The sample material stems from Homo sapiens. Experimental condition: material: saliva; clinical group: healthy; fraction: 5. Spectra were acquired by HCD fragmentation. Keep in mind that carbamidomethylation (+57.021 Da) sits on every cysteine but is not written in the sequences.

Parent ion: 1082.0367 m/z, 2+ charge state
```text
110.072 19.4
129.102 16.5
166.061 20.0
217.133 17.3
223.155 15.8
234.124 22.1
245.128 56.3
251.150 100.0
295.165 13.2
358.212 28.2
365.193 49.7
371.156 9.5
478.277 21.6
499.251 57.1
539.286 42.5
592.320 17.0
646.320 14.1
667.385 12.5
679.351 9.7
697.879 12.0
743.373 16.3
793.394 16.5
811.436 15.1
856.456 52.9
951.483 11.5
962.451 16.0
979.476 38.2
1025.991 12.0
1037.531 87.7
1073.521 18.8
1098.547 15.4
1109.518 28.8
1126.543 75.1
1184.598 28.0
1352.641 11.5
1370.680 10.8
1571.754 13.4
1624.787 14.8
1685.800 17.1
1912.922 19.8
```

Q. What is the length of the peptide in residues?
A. Peptide length = 18 residues.

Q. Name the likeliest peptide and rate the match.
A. LHNLNSNWFPEGSKPFIY (99%)

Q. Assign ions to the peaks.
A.
  110.072 imm(H)
  217.133 int. FP-CO
  223.155 a2
  245.128 int. FP
  251.150 b2
  295.165 y2
  358.212 int. PFI
  365.193 b3
  371.156 int. PEGS
  478.277 b4
  499.251 int. PEGSK
  539.286 y4
  592.320 b5
  667.385 y5
  679.351 b6
  793.394 b7
  811.436 y7
  951.483 a8
  962.451 b8-NH3
  979.476 b8
  1037.531 y9
  1073.521 p-NH3++
  1098.547 a9
  1109.518 b9-NH3
  1126.543 b9
  1184.598 y10
  1352.641 b11
  1370.680 y11
  1571.754 y13
  1624.787 b14
  1685.800 y14
  1912.922 y16

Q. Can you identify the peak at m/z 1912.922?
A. You are looking at y16 at m/z 1912.922, which corresponds to the last 16 residues (NLNSNWFPEGSKPFIY), charge 1+.

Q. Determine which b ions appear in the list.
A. b2, b3, b4, b5, b6, b7, b8, b9, b11 and b14.